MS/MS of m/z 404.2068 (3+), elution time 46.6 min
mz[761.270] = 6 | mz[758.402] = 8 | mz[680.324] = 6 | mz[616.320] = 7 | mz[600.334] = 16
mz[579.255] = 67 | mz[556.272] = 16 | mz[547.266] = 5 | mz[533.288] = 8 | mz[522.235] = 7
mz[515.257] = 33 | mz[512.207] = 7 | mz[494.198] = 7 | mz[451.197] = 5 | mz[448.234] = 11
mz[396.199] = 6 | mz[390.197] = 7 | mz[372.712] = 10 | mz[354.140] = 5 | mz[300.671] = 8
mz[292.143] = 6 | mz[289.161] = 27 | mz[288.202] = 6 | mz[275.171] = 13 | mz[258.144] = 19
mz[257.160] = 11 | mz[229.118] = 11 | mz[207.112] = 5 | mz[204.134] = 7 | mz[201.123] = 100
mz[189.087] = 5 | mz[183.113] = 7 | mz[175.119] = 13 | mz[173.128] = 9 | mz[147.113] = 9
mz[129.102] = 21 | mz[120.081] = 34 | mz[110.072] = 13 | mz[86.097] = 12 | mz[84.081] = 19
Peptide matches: {"VTDHSAPLDQK": "99%"}
Modified residues: none | Elemental formula: C51H83N15O19 | Calculated mass: 1209.5990 Da | Residues the ladder does not order: S5-A6, P7-L8
Interpreted peaks: y1 +K = 147.113, y2 +Q = 275.171, y3 +D = 390.197, y5 +PL = 600.334, y5^2 = 300.671, y7 +SA = 758.402, y8^2 +H = 448.234, y10^2 +TD = 556.272, b2 +VT = 201.123, y1-H2O = 129.102, y2-H2O = 257.160, y2-NH3 = 258.144, y10-H2O^2 = 547.266, b2-H2O = 183.113, a2 = 173.128, internal LD = 229.118, internal TDH = 354.140, imm(K-NH3) = 84.081, imm(L/I) = 86.097, imm(H) = 110.072

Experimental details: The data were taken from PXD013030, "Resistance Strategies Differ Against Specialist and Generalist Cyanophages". Digested with trypsin. Instrument: Q Exactive, HCD.